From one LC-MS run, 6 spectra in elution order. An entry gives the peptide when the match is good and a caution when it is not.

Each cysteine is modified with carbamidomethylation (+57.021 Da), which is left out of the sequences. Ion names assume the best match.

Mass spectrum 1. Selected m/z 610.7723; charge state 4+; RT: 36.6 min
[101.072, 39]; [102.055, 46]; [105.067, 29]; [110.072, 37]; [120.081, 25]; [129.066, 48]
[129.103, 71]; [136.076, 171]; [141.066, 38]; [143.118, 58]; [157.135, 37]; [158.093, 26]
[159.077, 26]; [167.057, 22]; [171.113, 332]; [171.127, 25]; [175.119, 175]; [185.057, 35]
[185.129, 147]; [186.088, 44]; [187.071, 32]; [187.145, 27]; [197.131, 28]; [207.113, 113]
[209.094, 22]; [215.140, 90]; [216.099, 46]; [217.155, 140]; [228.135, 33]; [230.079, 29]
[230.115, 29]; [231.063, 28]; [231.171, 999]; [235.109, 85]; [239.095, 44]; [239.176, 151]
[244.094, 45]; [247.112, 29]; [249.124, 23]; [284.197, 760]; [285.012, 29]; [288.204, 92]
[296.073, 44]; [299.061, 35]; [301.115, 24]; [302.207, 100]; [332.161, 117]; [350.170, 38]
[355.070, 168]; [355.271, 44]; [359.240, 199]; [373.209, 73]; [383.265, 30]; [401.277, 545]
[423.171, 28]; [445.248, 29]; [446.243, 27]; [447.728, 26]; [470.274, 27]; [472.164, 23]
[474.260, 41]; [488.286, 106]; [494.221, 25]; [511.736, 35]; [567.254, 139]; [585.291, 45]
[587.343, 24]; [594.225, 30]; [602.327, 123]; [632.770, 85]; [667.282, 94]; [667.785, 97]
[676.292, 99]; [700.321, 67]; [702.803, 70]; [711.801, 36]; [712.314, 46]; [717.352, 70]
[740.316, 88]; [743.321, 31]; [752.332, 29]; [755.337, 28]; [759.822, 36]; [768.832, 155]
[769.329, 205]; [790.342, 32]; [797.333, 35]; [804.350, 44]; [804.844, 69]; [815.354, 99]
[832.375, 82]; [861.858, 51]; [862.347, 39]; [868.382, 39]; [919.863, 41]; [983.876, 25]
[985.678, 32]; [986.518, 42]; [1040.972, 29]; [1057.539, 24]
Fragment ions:
m/z 101.072: immonium Q
m/z 102.055: immonium E
m/z 110.072: immonium H
m/z 158.093: y1-NH3
m/z 175.119: y1
m/z 185.057: b2-H2O
m/z 186.088: int AGG
m/z 216.099: int SAG
m/z 244.094: int GAD
m/z 288.204: y2
m/z 301.115: int GGAD
m/z 350.170: y6-H2O^2+
m/z 359.240: y3
m/z 470.274: y4-H2O
m/z 488.286: y4
m/z 494.221: b9-H2O^2+
m/z 567.254: b10^2+
m/z 585.291: y5-NH3
m/z 602.327: y5
m/z 632.770: b11^2+
m/z 667.282: b12-H2O^2+
m/z 667.785: b12-NH3^2+
m/z 676.292: b12^2+
m/z 700.321: y6-NH3
m/z 702.803: b13-H2O^2+
m/z 711.801: b13^2+
m/z 717.352: y6
m/z 740.316: b14^2+
m/z 759.822: b15-H2O^2+
m/z 768.832: b15^2+
m/z 769.329: b15^2+ iso1
m/z 804.350: b16^2+
m/z 815.354: y7-NH3
m/z 832.375: y7
m/z 861.858: b17^2+
m/z 868.382: b8
m/z 1040.972: y20^2+
Best match: SDRPEGPEHQMSAGGADDNEALR via the M+1 peak [almost certain, 99%]
Precursor neutral mass: 2439.060 Da (M+1 peak); Stretches of unproven order: S1-R3, P4-E8, H9-Q10

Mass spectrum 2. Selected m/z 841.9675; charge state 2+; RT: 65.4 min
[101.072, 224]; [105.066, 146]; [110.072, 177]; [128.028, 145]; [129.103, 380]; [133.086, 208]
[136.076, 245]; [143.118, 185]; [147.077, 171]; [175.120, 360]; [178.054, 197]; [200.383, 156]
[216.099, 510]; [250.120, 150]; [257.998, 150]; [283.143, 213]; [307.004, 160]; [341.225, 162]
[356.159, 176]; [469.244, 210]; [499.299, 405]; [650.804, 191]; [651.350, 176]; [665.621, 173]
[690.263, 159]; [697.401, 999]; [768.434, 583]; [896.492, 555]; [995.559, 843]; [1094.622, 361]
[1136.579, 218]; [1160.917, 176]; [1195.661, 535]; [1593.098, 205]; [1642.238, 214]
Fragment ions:
m/z 101.072: immonium Q
m/z 175.120: y1
m/z 216.099: b2
m/z 356.159: b4-H2O
m/z 469.244: b5-H2O
m/z 499.299: y4
m/z 697.401: y6
m/z 768.434: y7
m/z 896.492: y8
m/z 995.559: y9
m/z 1094.622: y10
m/z 1195.661: y11
Best match: SQTGLTVVQAPTPINR via the M+1 peak [almost certain, 99%]
Precursor neutral mass: 1681.920 Da (M+1 peak); Stretches of unproven order: S1-Q2, T3-L5, P11-T12, P13-N15

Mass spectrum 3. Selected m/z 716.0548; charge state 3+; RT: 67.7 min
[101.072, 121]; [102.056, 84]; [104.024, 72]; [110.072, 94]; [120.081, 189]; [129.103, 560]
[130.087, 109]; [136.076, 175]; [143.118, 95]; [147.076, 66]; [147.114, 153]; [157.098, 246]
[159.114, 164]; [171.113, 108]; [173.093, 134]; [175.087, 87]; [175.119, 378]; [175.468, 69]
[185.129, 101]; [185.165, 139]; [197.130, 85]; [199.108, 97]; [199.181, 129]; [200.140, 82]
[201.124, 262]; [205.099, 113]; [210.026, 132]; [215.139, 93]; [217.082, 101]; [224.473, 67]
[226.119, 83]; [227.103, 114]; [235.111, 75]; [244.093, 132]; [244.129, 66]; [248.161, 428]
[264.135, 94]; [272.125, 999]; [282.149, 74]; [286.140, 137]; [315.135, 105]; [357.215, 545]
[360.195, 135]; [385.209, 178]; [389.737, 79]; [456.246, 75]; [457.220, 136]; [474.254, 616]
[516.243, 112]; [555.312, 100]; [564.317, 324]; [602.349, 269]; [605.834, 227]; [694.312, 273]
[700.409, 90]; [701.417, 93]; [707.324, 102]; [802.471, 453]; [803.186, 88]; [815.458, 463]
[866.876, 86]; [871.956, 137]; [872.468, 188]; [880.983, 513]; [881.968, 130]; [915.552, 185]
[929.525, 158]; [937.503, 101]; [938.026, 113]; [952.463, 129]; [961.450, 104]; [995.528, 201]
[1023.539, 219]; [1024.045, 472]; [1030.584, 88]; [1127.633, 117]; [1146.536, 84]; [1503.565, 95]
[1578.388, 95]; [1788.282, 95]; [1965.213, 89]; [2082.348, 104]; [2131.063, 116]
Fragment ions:
m/z 102.056: immonium E
m/z 129.103: a2
m/z 130.087: y1-NH3
m/z 147.114: y1
m/z 157.098: b2
m/z 197.130: int IT-H2O
m/z 199.108: int PE-CO
m/z 201.124: int TV
m/z 215.139: int IT
m/z 227.103: int PE
m/z 244.093: int EN
m/z 244.129: a3
m/z 248.161: y2
m/z 272.125: b3
m/z 286.140: int GDI
m/z 357.215: a4
m/z 385.209: b4
m/z 456.246: y4-H2O
m/z 474.254: y4
m/z 516.243: b5
m/z 602.349: y5
m/z 700.409: y12^2+
m/z 701.417: y6
m/z 802.471: y7
m/z 815.458: y14^2+
m/z 871.956: y15-H2O^2+
m/z 872.468: y15-NH3^2+
m/z 880.983: y15^2+
m/z 915.552: y8
m/z 937.503: y16^2+
m/z 1023.539: y18^2+
m/z 1024.045: y18^2+ iso1
Best match: VGDIMTEENKLITVKPETK via the M+1 peak [almost certain, 99%]
Precursor neutral mass: 2145.143 Da (M+1 peak); Stretches of unproven order: T6-E7, E8-L11, P16-E17

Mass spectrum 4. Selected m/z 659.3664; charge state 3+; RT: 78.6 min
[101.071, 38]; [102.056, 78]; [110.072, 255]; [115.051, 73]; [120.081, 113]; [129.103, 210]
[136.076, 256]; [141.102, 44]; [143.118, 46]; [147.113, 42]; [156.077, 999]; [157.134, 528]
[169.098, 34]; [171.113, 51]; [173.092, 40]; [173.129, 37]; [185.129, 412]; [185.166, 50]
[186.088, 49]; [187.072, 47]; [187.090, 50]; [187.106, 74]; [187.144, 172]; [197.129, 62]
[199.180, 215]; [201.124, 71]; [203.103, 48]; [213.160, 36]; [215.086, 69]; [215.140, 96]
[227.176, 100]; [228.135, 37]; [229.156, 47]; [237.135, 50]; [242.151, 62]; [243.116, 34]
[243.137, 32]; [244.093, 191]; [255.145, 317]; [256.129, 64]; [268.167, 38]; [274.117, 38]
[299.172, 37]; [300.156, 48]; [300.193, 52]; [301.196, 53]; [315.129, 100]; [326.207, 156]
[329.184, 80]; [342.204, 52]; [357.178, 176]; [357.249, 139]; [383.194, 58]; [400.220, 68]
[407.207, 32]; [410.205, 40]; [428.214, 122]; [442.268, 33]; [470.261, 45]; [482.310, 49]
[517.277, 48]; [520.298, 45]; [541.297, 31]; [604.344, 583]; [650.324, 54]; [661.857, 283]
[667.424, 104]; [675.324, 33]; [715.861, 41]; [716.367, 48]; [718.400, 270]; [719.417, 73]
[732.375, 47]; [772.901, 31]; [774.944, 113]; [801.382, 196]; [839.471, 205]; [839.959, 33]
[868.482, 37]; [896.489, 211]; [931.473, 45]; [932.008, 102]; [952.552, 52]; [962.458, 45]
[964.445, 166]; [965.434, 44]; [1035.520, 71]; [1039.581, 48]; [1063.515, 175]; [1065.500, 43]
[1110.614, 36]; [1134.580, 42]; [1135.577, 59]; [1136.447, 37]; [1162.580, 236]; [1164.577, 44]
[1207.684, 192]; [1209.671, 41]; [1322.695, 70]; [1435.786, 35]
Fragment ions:
m/z 102.056: immonium E
m/z 157.134: a2
m/z 185.129: b2
m/z 186.088: int AGG
m/z 229.156: y2
m/z 242.151: b3
m/z 244.093: int GGE
m/z 256.129: int PAS
m/z 299.172: b4
m/z 300.156: int GEI
m/z 315.129: int AGGE
m/z 326.207: y3
m/z 329.184: int ASLG
m/z 342.204: int IID
m/z 357.178: int GGEI
m/z 400.220: a5
m/z 410.205: b5-H2O
m/z 428.214: b5
m/z 482.310: y4
m/z 520.298: y10^2+
m/z 541.297: b6
m/z 604.344: y12^2+
m/z 661.857: y13^2+
m/z 667.424: y6
m/z 718.400: y14^2+
m/z 774.944: y15^2+
m/z 839.471: y8
m/z 896.489: y18^2+
m/z 932.008: y19^2+
m/z 952.552: y9
m/z 1039.581: y10
m/z 1110.614: y11
m/z 1207.684: y12
m/z 1322.695: y13
m/z 1435.786: y14
Best match: LAGGEIIDPASLGDGKRPPL [almost certain, 99%]
Precursor neutral mass: 1975.077 Da; Stretches of unproven order: G13-D14, G15-K16, P19-L20

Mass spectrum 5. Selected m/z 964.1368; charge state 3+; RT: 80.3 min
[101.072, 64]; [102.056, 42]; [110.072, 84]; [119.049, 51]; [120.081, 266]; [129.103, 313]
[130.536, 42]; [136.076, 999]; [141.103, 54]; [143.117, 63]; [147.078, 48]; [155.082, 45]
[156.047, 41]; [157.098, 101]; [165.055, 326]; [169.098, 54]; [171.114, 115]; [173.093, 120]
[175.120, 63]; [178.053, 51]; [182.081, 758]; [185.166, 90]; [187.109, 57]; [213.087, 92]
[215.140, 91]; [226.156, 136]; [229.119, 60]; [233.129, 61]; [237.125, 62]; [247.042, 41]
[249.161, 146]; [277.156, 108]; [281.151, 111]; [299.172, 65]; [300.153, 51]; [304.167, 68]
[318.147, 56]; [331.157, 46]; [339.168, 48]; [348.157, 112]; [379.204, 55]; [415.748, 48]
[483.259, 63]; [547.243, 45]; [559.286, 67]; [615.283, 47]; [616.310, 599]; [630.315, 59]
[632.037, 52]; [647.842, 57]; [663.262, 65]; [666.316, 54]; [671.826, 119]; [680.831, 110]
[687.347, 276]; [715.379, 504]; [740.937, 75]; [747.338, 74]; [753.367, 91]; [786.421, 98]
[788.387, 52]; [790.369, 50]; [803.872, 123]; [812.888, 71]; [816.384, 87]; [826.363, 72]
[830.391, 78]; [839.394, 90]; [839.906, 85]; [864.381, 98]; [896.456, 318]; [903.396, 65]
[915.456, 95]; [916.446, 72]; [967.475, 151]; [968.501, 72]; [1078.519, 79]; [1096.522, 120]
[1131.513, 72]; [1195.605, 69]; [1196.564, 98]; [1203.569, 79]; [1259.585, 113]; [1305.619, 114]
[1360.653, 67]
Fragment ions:
m/z 102.056: immonium E
m/z 110.072: immonium H
m/z 120.081: immonium F
m/z 129.103: int GV-CO
m/z 136.076: immonium Y
m/z 141.103: int PA-CO
m/z 143.117: int AV-CO
m/z 155.082: int AT-H2O
m/z 157.098: int GV
m/z 169.098: int PA
m/z 171.114: int AV
m/z 173.093: int AT
m/z 182.081: y1
m/z 226.156: int PK
m/z 229.119: int VE
m/z 249.161: a2
m/z 277.156: b2
m/z 281.151: y2
m/z 300.153: int AVE
m/z 304.167: int FGV
m/z 559.286: int PKGEF
m/z 616.310: int PKGEFG
m/z 630.315: b12^2+
m/z 671.826: b13-H2O^2+
m/z 680.831: b13^2+
m/z 753.367: b14-H2O^2+
m/z 803.872: b15-H2O^2+
m/z 812.888: b15^2+
m/z 839.394: b16-H2O^2+
m/z 864.381: b7
m/z 896.456: y8
m/z 967.475: y9
m/z 1078.519: y10-H2O
m/z 1096.522: y10
m/z 1195.605: y11
m/z 1203.569: b23^2+
m/z 1259.585: b12
m/z 1305.619: b25^2+
m/z 1360.653: b13
Best match: LYTEGYHVPAGATYTAVEAPKGEFGVY [highly likely, 90%]
Precursor neutral mass: 2889.389 Da; Stretches of unproven order: L1-Y2, T3-H7, V8-A12, Y14-T15, P20-E23, F24-G25

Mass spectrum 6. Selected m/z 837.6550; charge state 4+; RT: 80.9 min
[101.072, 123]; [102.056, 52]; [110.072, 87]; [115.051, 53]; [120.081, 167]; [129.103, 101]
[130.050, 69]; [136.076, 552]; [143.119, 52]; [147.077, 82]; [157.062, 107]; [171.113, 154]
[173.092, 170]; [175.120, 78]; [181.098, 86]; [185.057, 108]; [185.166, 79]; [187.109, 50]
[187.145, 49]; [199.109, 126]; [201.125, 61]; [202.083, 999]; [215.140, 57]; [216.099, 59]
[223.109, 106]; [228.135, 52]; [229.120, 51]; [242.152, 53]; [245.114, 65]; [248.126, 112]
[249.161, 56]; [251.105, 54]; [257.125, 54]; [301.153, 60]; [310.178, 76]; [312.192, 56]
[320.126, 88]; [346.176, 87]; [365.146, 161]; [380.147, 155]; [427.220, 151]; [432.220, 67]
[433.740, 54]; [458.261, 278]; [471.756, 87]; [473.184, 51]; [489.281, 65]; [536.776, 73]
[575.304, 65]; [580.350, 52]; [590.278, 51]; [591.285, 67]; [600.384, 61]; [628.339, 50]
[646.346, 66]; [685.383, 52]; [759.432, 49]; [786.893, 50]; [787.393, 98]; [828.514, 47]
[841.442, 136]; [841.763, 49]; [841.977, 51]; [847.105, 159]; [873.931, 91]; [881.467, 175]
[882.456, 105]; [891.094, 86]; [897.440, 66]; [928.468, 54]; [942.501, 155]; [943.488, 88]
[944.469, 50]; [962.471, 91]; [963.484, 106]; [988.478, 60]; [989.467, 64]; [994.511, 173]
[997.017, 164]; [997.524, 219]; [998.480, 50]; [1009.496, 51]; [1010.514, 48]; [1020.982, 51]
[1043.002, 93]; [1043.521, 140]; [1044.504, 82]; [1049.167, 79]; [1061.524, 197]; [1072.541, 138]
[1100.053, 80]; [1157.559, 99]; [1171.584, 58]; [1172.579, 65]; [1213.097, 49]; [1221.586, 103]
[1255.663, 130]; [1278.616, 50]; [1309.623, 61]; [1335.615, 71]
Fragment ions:
m/z 102.056: immonium E
m/z 110.072: immonium H
m/z 136.076: immonium Y
m/z 175.120: y1
m/z 185.057: b2-NH3
m/z 202.083: b2
m/z 312.192: int PTI
m/z 365.146: b3
m/z 427.220: int PTID
m/z 471.756: y9^2+
m/z 473.184: int DIED
m/z 489.281: y5
m/z 891.094: y23^3+
m/z 942.501: y9
m/z 962.471: y25^3+
m/z 963.484: y17^2+
m/z 1043.521: y18^2+
m/z 1049.167: y27^3+
m/z 1100.053: y19^2+
m/z 1157.559: y20^2+
m/z 1172.579: y11
m/z 1213.097: y21-H2O^2+
m/z 1278.616: y22^2+
m/z 1309.623: y12
Best match: SNYPTIDIEDLCYPQ[+0.9840]KVHTEPNELGVGTR via the M+1 peak [more likely than not, 65%]; alternatively SNYPTIDIEDLCYPQKVHTEPNELGVGTR via the M+2 peak [less likely, 20%]
A deamidated peptide is hard to tell from a heavier isotope of the unmodified one.
Precursor neutral mass: 3346.591 Da (M+1 peak)

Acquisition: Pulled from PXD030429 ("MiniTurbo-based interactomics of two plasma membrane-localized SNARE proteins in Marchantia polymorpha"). The sample analysed here came from Marchantia polymorpha. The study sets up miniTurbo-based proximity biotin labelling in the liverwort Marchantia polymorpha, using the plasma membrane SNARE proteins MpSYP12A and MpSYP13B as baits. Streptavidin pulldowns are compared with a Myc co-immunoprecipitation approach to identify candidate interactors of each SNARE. Proteolysis was carried out with trypsin. Data were collected with HCD fragmentation on Q Exactive.